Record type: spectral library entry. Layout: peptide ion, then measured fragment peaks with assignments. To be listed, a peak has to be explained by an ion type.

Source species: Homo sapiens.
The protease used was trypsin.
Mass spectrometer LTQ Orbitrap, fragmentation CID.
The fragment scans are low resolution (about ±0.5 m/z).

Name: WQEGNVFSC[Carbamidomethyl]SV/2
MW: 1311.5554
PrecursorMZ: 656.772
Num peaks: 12
434.31 6 y4-H2O
452.35 19 y4
581.39 16 y5-H2O
598.34 57 b5-NH3
599.36 83 y5
615.41 20 b5
696.47 7 b6-H2O
697.42 36 b6-NH3
714.41 100 b6
844.55 22 b7-NH3
861.43 48 b7
948.62 8 b8
Conf.: very high, 99%